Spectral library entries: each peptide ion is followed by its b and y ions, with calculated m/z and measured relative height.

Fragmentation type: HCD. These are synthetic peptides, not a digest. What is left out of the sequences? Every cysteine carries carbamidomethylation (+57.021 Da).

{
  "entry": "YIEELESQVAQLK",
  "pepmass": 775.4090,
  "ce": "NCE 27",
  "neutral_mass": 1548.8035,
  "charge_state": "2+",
  "mz": [147.113, 260.197, 277.155, 388.255, 406.197, 459.293, 508.293, 535.240, 558.361, 637.335, 648.324, 686.420, 693.877, 773.452, 777.367, 864.399, 902.494, 992.457, 1015.578, 1091.526, 1144.621, 1162.563, 1273.663, 1290.621, 1386.747, 1403.705],
  "rel_int": [12, 19, 60, 18, 26, 40, 4, 38, 21, 5, 12, 13, 3, 66, 8, 2, 85, 4, 53, 6, 43, 3, 100, 3, 3, 1],
  "assignment": ["y1", "y2", "b2", "y3", "b3", "y4", "y9^2", "b4", "y5", "y11^2", "b5", "y6", "y12^2", "y7", "b6", "b7", "y8", "b8", "y9", "b9", "y10", "b10", "y11", "b11", "y12", "b12"]
}

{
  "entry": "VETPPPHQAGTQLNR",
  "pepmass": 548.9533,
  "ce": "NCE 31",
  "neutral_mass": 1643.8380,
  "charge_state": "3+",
  "mz": [175.119, 229.118, 289.162, 330.166, 402.246, 444.238, 512.768, 530.305, 561.294, 609.821, 631.352, 658.347, 688.374, 708.871, 759.411, 773.392, 887.469, 1024.528, 1121.581, 1218.634],
  "rel_int": [2, 41, 2, 7, 3, 1, 16, 4, 18, 100, 2, 87, 9, 25, 12, 2, 9, 3, 15, 17],
  "assignment": ["y1", "b2", "y2", "b3", "y3", "y8^2", "y9^2", "y4", "y10^2", "y11^2", "y5", "y12^2", "y6", "y13^2", "y7", "y14^2", "y8", "y9", "y10", "y11"]
}

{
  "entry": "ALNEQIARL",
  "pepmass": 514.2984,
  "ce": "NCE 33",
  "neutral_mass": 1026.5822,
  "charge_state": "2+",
  "mz": [132.102, 185.128, 288.203, 299.171, 359.240, 428.214, 472.324, 556.273, 600.383, 729.425, 843.468, 956.552],
  "rel_int": [8, 26, 8, 10, 32, 6, 31, 3, 44, 40, 100, 2],
  "assignment": ["y1", "b2", "y2", "b3", "y3", "b4", "y4", "b5", "y5", "y6", "y7", "y8"]
}

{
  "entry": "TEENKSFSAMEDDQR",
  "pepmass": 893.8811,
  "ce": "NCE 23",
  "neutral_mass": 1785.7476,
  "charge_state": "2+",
  "mz": [175.119, 231.098, 303.178, 360.140, 418.204, 474.183, 533.231, 602.278, 657.293, 662.274, 689.310, 714.315, 778.836, 793.315, 836.378, 864.352, 923.411, 951.384, 994.448, 1098.452, 1125.488, 1185.484, 1254.531, 1369.558, 1484.585],
  "rel_int": [4, 4, 100, 4, 17, 13, 11, 20, 9, 4, 15, 26, 43, 15, 20, 17, 4, 37, 7, 26, 4, 61, 4, 9, 37],
  "assignment": ["y1", "b2", "y2", "b3", "y3", "b4", "y4", "b5", "y11^2", "y5", "b6", "y12^2", "y13^2", "y6", "b7", "y7", "b8", "y8", "b9", "y9", "b10", "y10", "b11", "b12", "b13"]
}

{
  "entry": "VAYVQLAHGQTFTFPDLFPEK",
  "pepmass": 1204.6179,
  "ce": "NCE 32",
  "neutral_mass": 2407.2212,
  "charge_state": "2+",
  "mz": [147.113, 171.113, 276.155, 334.176, 373.208, 433.245, 520.277, 561.303, 584.809, 633.361, 674.387, 708.867, 745.424, 748.388, 832.409, 845.440, 867.928, 882.483, 924.470, 939.505, 988.499, 992.509, 1038.033, 1067.563, 1093.556, 1119.565, 1168.611, 1240.625, 1315.679, 1341.672, 1416.727, 1469.731, 1526.753, 1563.795, 1663.812, 1734.849, 1775.875, 1847.933, 1888.959],
  "rel_int": [10, 3, 9, 20, 100, 7, 23, 6, 1, 14, 7, 3, 6, 2, 4, 28, 2, 12, 2, 6, 1, 8, 1, 9, 5, 2, 5, 3, 6, 4, 6, 1, 12, 11, 11, 6, 7, 2, 3],
  "assignment": ["y1", "b2", "y2", "b3", "y3", "b4", "y4", "b5", "b11^2", "y5", "b6", "b13^2", "b7", "y6", "y14^2", "y7", "y15^2", "b8", "y16^2", "b9", "y17^2", "y8", "y18^2", "b10", "y9", "y19^2", "b11", "y10", "b12", "y11", "b13", "y12", "y13", "b14", "y14", "y15", "b16", "y16", "b17"]
}

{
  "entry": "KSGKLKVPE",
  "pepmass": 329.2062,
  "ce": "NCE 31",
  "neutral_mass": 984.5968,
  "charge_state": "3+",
  "mz": [148.060, 216.134, 245.113, 273.156, 321.719, 344.182, 371.253, 401.251, 419.779, 429.258, 472.277, 514.335, 642.430, 741.498],
  "rel_int": [33, 3, 100, 16, 6, 6, 16, 9, 2, 9, 7, 14, 6, 2],
  "assignment": ["y1", "b2", "y2", "b3", "b6^2", "y3", "b7^2", "b4", "b8^2", "y8^2", "y4", "b5", "b6", "b7"]
}

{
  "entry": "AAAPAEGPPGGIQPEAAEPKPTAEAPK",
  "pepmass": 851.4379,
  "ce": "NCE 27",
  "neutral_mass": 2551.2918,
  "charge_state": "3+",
  "mz": [143.081, 214.119, 244.166, 311.171, 315.203, 382.208, 469.769, 511.251, 568.273, 605.327, 665.325, 713.383, 718.375, 782.404, 867.457, 895.968, 938.531, 944.494, 993.021, 1021.531, 1067.573, 1086.053, 1121.571, 1170.098, 1209.647, 1435.743],
  "rel_int": [10, 8, 14, 8, 8, 8, 8, 20, 20, 2, 2, 8, 12, 4, 6, 6, 16, 24, 100, 73, 2, 16, 10, 12, 2, 8],
  "assignment": ["b2", "b3", "y2", "b4", "y3", "b5", "y9^2", "b6", "b7", "y12^2", "b8", "y7", "y14^2", "y15^2", "y17^2", "y18^2", "y9", "y19^2", "y20^2", "y21^2", "y10", "y22^2", "y23^2", "y24^2", "y12", "y14"]
}

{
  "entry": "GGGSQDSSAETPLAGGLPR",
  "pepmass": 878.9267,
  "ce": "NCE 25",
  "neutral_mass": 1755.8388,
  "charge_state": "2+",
  "mz": [175.119, 259.104, 272.172, 385.256, 387.162, 442.277, 499.299, 502.189, 570.336, 589.221, 676.253, 683.420, 747.290, 749.878, 780.473, 793.394, 821.905, 876.333, 881.520, 977.381, 1010.563, 1081.600, 1168.632, 1187.517, 1255.664, 1258.555, 1315.576, 1370.691, 1372.598, 1485.682, 1498.750],
  "rel_int": [1, 4, 30, 5, 7, 5, 34, 12, 17, 8, 7, 1, 10, 6, 100, 3, 3, 15, 55, 24, 40, 38, 34, 5, 30, 11, 1, 28, 1, 10, 1],
  "assignment": ["y1", "b4", "y2", "y3", "b5", "y4", "y5", "b6", "y6", "b7", "b8", "y7", "b9", "y15^2", "y8", "y16^2", "y17^2", "b10", "y9", "b11", "y10", "y11", "y12", "b13", "y13", "b14", "b15", "y14", "b16", "b17", "y15"]
}

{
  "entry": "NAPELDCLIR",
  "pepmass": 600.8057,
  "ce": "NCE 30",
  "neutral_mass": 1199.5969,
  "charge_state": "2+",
  "mz": [175.119, 186.087, 288.203, 401.287, 508.266, 543.784, 561.318, 676.345, 789.429, 918.471, 1015.524],
  "rel_int": [4, 8, 2, 1, 100, 5, 8, 12, 23, 15, 44],
  "assignment": ["y1", "b2", "y2", "y3", "y8^2", "y9^2", "y4", "y5", "y6", "y7", "y8"]
}

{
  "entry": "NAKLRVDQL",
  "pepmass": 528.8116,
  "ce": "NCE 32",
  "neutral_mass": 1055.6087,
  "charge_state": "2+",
  "mz": [132.102, 186.087, 260.160, 292.187, 314.182, 375.187, 399.235, 427.266, 436.272, 463.264, 471.790, 583.367, 630.357, 682.436, 743.441, 797.463, 871.536, 925.521, 942.573],
  "rel_int": [11, 19, 8, 2, 3, 1, 31, 9, 37, 22, 26, 7, 34, 4, 100, 33, 74, 12, 11],
  "assignment": ["y1", "b2", "y2", "b5^2", "b3", "y3", "b7^2", "b4", "y7^2", "b8^2", "y8^2", "b5", "y5", "b6", "y6", "b7", "y7", "b8", "y8"]
}